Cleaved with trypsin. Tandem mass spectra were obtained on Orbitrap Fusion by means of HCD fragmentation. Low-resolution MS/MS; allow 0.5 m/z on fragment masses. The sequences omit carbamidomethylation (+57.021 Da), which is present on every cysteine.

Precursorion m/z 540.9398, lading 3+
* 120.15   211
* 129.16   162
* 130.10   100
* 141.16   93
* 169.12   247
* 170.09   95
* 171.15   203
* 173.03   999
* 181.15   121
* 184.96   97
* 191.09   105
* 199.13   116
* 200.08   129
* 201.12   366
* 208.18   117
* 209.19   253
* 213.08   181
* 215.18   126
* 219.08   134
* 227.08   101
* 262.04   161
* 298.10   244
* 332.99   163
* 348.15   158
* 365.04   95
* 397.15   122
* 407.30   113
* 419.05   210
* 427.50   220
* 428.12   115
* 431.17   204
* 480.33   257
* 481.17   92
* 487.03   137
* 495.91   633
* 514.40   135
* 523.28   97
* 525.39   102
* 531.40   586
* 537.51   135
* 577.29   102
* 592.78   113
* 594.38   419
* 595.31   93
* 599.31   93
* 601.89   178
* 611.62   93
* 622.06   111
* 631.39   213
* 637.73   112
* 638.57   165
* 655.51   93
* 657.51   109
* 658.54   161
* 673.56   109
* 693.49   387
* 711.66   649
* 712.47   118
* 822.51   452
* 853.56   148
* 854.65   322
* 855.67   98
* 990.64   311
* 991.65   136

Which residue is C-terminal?
Arginine (R)

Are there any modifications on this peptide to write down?
None to report.

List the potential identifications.
TVFAPDPAEVNFASR
Confidence in the match: 0.99

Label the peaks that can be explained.
120.15: imm. F, 201.12: b_2, 365.04: b_7^2, 480.33: y_4, 481.17: y_4 isotope, 495.91: y_9^2, 514.40: b_10^2, 594.38: y_5, 595.31: y_5 isotope, 601.89: y_11^2, 631.39: b_6, 637.73: y_12^2, 693.49: y_6, 822.51: y_7, 990.64: y_9, 991.65: y_9 isotope

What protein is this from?
CoA ester lyase (BK022_25435, A0A1S1NV59), residues 284 to 298; it is shared, with other genes numbering 1.

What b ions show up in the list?
b2, b6, b7 and b10.

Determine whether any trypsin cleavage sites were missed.
No, none.

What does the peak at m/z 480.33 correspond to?
What appears at m/z 480.33 is y_4, namely the last 4 residues (FASR), charge 1+.